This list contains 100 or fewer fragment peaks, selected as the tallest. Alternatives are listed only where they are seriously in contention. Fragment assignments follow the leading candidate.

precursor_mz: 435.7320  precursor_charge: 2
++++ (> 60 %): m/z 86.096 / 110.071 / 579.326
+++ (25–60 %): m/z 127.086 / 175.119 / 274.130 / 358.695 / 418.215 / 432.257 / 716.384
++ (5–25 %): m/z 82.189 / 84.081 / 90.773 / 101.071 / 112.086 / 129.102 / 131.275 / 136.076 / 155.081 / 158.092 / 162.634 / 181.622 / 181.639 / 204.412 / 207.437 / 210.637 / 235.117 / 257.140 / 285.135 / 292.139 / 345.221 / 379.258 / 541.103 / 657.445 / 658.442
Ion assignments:
175.119,y1
345.221,y3
432.257,y4
579.326,y5
716.384,y6
358.695,y6 2+
155.081,b2
292.139,b3
158.092,y1-NH3
274.130,b3-H2O
127.086,a2
235.117,int(PH)
257.140,int(HF-CO)
285.135,int(HF)
86.096,Imm-L/I
110.071,Imm-H
112.086,Imm-R-NH3
Peptide matches:
#1 GPHFSGLR | 99%
Modified residues: none
Molecular formula: C39H59N13O10
Theoretical neutral mass: 869.4508 Da
Error: -1.5 ppm
Explained intensity: 75%
Backbone bonds with an ion: 5 of 7
Observed mass: 869.449 Da
Residues the ladder does not order: G1-P2, G6-L7

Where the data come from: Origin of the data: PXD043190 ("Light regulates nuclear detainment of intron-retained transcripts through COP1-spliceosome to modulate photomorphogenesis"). Biological source: Arabidopsis thaliana. Conditions of this sample: genotype: DCS3 overexpression (HA tag); treatment: immunoprecipitation bait DCS3 (HA tag). Protease used: trypsin. Fragment spectra were generated by HCD and measured on Orbitrap Fusion.